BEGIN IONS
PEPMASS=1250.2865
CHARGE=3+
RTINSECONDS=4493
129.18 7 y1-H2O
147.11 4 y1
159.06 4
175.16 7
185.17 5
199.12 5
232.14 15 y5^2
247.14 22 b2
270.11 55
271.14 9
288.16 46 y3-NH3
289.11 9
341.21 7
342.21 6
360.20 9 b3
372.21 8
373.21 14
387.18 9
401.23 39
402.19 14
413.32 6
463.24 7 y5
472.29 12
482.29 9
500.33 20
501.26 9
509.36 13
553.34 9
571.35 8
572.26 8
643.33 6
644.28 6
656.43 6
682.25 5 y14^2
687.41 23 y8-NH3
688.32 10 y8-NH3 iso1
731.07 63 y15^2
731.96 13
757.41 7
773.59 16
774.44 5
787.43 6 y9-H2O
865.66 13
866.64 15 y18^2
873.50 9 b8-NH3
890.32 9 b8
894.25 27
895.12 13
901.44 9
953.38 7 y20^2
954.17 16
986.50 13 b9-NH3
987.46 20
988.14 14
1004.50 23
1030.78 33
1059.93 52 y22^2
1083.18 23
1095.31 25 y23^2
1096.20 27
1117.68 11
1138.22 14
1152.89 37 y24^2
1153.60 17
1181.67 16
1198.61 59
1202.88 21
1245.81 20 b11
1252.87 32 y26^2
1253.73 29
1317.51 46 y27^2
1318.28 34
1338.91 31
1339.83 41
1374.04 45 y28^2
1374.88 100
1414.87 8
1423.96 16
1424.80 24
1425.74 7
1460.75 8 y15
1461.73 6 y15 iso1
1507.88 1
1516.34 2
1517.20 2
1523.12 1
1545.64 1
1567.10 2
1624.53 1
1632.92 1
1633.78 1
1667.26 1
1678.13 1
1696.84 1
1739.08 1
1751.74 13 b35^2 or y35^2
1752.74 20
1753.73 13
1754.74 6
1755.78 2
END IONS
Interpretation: VFIEETGNLIETVDAPDSSATVPESDRATAAVGTGTK
How sure: strong, 90%
PTMs: none
Chemical formula: C159H258N42O62
Intensity explained: 34%
From protein: RNA polymerase II-associated protein 3 (Rpap3, Q9D706)
Location: 436-472
Observed mass: 3747.838 Da
Order taken from the database: V1-F2, E4-N8, T12-V13, P16-D17, A20-V22, E24-V32, G33-T36

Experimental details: Organism: Mus musculus. Recorded for this sample: strain: TX1072 female embryonic stem cell line or derived clone; material: embryonic stem cell nuclear extract; extract: anti-FLAG immunoprecipitation, on-bead digest. The proteins had been digested by trypsin. Fragmentation was carried out by HCD, with Orbitrap Fusion as the instrument. Fragments were measured at unit resolution, so match them within 0.5 m/z.